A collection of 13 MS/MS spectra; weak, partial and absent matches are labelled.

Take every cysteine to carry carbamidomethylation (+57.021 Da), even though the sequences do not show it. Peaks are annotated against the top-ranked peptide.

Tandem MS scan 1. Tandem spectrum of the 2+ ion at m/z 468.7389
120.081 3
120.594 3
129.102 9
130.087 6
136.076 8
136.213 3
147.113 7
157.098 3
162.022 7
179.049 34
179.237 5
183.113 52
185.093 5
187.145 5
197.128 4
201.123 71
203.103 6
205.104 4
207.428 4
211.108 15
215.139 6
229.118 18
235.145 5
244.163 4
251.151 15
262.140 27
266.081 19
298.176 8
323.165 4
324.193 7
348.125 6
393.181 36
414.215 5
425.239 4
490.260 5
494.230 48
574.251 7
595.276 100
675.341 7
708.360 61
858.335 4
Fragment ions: 129.10 is y1-H2O, 130.09 is y1-NH3, 147.11 is y1, 185.09 is int TT-H2O, 187.15 is int LT-CO, 197.13 is int LT-H2O, 201.12 is a2, 203.10 is int TT, 211.11 is b2-H2O, 215.14 is int LT, 229.12 is b2, 262.14 is y2, 324.19 is b3-H2O, 348.13 is int TMD, 393.18 is y3, 425.24 is b4-H2O, 494.23 is y4, 595.28 is y5, 675.34 is b6, 708.36 is y6
Interpretation: EVLTTMDK, almost certain
Precursor neutral mass: 935.463 Da
Order not fixed by the main ion series: E1-V2

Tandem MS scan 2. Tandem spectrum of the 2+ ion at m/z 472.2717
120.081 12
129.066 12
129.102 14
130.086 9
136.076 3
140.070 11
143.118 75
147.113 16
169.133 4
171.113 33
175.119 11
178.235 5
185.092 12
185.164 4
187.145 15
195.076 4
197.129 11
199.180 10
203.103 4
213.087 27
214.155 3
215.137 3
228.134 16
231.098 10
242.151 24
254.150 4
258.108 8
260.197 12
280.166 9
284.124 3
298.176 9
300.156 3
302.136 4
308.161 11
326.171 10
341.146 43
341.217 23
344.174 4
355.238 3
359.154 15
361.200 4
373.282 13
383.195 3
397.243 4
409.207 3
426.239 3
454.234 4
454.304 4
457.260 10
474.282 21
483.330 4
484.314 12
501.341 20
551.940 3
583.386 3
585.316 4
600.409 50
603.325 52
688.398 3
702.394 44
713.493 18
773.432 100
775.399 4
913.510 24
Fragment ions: 143.12 is a2, 171.11 is b2, 175.12 is y1, 214.16 is a3, 242.15 is b3, 300.16 is int AVE, 341.22 is b4, 344.17 is y2-NH3, 361.20 is y2, 457.26 is y3-NH3, 474.28 is y3, 585.32 is y4-H2O, 603.33 is y4, 702.39 is y5, 773.43 is y6
Interpretation: GIAVELWR, highly likely
Precursor neutral mass: 942.529 Da
Order not fixed by the main ion series: G1-I2

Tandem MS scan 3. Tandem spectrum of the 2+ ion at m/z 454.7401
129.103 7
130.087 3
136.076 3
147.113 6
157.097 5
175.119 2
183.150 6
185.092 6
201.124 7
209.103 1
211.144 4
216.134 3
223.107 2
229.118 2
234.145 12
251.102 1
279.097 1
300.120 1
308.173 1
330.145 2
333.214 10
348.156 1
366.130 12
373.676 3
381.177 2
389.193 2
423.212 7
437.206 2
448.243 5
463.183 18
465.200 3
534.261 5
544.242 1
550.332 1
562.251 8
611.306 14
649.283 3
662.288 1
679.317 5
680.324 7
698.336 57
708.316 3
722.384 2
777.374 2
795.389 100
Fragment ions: 129.10 is y1-H2O, 130.09 is y1-NH3, 136.08 is immonium Y, 147.11 is y1, 157.10 is int PS-CO, 183.15 is a2, 185.09 is int PS, 211.14 is b2, 216.13 is y2-H2O, 223.11 is int SY-CO, 234.15 is y2, 251.10 is int SY, 279.10 is int YD, 330.15 is int PSY-H2O, 333.21 is y3, 348.16 is int PSY, 366.13 is int SYD, 389.19 is y7-H2O++, 448.24 is y4, 463.18 is int PSYD, 465.20 is int SYDV, 562.25 is int PSYDV, 611.31 is y5, 649.28 is int PSYDVS, 680.32 is y6-H2O, 698.34 is y6, 777.37 is y7-H2O, 795.39 is y7
Interpretation: LPSYDVSK, almost certain
Precursor neutral mass: 907.466 Da
Order not fixed by the main ion series: none

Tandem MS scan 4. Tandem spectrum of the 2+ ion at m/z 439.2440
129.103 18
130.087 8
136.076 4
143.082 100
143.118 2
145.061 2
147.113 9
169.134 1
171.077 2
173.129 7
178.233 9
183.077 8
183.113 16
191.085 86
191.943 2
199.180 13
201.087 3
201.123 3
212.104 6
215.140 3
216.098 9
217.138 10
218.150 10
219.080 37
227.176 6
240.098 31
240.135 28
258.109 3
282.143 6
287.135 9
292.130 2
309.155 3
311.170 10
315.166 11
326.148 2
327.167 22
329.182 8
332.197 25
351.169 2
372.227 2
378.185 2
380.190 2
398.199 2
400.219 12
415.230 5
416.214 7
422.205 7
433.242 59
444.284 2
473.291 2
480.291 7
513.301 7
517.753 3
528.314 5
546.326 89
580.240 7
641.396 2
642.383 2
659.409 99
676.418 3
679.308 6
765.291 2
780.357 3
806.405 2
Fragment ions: 129.10 is y1-H2O, 130.09 is y1-NH3, 147.11 is y1, 191.09 is a2, 199.18 is int IL-CO, 201.12 is y2-NH3, 215.14 is int LT, 216.10 is int TN, 218.15 is y2, 219.08 is b2, 227.18 is int IL, 287.14 is int TNA, 311.17 is int LTN-H2O, 315.17 is y3-NH3, 329.18 is int LTN, 332.20 is y3, 400.22 is int LTNA, 415.23 is y4-H2O, 416.21 is y4-NH3, 433.24 is y4, 528.31 is y5-H2O, 546.33 is y5, 641.40 is y6-H2O, 642.38 is y6-NH3, 659.41 is y6
Interpretation: SMILTNAK, almost certain
Precursor neutral mass: 876.473 Da
Order not fixed by the main ion series: S1-M2

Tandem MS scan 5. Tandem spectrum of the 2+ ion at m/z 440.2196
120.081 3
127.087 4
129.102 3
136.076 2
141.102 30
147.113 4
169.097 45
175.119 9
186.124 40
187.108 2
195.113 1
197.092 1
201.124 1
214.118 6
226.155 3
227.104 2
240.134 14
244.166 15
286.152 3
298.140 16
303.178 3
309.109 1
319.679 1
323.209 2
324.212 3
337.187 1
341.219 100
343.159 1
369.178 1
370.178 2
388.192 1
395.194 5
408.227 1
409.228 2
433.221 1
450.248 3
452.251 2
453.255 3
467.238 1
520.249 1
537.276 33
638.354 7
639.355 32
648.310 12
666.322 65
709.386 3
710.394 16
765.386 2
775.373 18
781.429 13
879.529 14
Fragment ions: 120.08 is immonium F, 175.12 is y1, 186.12 is a2, 197.09 is b2-NH3, 214.12 is b2, 286.15 is y2-NH3, 303.18 is y2, 343.16 is b3, 433.22 is y3-NH3, 450.25 is y3, 520.25 is y4-NH3, 537.28 is y4, 648.31 is y5-H2O, 666.32 is y5, 765.39 is y6
Interpretation: NVESFQR, almost certain
Precursor neutral mass: 878.425 Da
Order not fixed by the main ion series: none

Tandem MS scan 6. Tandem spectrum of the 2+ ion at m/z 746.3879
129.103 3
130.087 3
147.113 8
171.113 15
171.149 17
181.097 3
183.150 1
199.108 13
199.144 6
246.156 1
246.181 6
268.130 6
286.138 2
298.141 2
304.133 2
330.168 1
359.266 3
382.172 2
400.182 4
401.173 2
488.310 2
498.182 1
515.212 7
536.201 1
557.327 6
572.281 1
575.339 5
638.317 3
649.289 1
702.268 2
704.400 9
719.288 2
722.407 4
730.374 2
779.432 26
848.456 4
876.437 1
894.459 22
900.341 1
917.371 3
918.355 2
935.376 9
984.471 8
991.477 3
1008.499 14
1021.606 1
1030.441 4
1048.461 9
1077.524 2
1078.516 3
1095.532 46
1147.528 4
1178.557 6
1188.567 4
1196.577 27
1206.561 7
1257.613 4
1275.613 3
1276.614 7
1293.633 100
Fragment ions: none made
Interpretation: no reliable match
Precursor neutral mass: 1490.761 Da

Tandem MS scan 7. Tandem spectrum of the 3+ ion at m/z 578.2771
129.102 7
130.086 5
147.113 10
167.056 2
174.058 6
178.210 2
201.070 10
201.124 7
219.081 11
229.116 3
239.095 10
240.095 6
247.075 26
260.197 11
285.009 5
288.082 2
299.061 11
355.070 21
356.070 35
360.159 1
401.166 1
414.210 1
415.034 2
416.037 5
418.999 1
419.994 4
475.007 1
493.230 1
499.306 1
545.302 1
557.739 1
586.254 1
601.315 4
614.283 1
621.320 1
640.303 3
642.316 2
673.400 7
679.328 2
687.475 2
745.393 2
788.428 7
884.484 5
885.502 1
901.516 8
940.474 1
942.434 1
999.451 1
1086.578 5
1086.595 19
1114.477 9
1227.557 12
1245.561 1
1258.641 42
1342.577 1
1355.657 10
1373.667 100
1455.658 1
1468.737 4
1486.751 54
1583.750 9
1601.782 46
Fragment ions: none made
Interpretation: unidentified
Precursor neutral mass: 1731.809 Da

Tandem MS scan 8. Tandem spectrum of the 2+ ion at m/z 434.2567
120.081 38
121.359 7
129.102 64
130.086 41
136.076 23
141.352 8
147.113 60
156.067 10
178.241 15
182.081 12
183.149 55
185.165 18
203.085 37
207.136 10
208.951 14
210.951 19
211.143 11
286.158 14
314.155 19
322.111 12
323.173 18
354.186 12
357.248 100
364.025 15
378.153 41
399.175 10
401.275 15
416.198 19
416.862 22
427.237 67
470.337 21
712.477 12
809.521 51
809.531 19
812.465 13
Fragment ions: none made
Interpretation: no reliable match
Precursor neutral mass: 866.499 Da

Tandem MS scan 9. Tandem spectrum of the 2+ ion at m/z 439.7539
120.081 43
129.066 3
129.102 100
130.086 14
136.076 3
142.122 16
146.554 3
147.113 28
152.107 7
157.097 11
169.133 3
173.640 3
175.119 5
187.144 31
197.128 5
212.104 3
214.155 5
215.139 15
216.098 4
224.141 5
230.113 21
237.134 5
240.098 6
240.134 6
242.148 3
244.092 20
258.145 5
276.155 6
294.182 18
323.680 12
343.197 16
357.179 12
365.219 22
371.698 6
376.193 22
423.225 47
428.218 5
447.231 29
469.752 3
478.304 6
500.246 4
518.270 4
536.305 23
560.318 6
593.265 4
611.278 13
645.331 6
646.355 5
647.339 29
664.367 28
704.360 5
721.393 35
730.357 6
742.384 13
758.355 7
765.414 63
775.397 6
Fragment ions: 120.08 is immonium F, 129.10 is y1-H2O, 130.09 is y1-NH3, 147.11 is y1, 187.14 is a2, 197.13 is b2-H2O, 212.10 is int TQ-H2O, 214.16 is int QL-CO, 215.14 is b2, 230.11 is int TQ, 242.15 is int QL, 258.15 is y2-H2O, 276.16 is y2, 323.68 is y5-H2O++, 343.20 is b3, 423.23 is y3, 536.31 is y4, 646.36 is y5-H2O, 647.34 is y5-NH3, 664.37 is y5, 765.41 is y6
Interpretation: LTQLFEK, highly likely / LTQIFEK, less likely
Leucine and isoleucine cannot be told apart here.
Precursor neutral mass: 877.493 Da
Order not fixed by the main ion series: none

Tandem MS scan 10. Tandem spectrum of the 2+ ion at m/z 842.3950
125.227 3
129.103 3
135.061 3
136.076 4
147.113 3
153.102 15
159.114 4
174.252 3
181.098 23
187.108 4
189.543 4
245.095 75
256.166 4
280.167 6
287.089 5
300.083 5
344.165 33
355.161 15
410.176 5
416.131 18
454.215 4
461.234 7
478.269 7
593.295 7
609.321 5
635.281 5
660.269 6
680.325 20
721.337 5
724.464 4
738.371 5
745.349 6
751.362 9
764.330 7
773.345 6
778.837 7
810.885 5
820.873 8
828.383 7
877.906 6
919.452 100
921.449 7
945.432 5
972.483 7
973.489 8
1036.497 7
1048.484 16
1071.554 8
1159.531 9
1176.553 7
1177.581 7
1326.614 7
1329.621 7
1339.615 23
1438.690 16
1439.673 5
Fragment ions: none made
Interpretation: none found
Precursor neutral mass: 1682.775 Da

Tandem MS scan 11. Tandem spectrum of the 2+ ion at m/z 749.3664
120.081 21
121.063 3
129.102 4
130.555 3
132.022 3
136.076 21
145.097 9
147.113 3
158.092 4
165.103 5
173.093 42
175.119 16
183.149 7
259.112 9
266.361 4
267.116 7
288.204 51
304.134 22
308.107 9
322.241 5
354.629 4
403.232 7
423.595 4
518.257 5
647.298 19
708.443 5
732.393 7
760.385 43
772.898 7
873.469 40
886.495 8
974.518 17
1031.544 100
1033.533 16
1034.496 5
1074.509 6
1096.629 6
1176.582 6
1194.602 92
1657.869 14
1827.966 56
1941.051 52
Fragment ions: none made
Interpretation: unassigned
Precursor neutral mass: 1496.718 Da

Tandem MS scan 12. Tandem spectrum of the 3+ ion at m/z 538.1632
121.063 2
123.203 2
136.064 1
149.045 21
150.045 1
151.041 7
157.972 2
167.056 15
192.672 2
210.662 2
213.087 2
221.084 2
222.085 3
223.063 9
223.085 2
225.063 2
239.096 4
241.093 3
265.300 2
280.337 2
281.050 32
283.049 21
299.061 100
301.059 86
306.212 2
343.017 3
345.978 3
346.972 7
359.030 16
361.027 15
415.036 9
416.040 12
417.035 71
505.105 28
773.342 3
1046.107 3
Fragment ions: none made
Interpretation: not identified
Precursor neutral mass: 1611.468 Da

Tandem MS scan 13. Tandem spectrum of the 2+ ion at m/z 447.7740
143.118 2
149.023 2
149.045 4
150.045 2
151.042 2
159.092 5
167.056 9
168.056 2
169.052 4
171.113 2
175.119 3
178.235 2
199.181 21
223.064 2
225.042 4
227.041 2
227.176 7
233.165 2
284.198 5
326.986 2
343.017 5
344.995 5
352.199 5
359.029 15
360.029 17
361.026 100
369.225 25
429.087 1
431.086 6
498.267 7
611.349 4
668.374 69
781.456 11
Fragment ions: 143.12 is int LG-CO, 171.11 is int LG, 175.12 is y1, 199.18 is a2, 227.18 is b2, 284.20 is b3, 352.20 is y3-NH3, 369.23 is y3, 498.27 is y4, 611.35 is y5, 668.37 is y6, 781.46 is y7
Interpretation: LLGLEPPR, highly likely
Precursor neutral mass: 893.533 Da
Order not fixed by the main ion series: none

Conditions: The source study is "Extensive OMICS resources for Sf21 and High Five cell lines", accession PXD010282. Organisms in this study: Spodoptera frugiperda and Trichoplusia ni. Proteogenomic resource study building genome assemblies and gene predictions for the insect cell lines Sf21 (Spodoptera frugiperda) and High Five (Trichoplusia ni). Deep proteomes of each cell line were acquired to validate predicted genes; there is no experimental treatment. Protein cleavage by trypsin. Peaks come from MaxQuant's processed lists, in which most multiply charged fragments are given as 1+.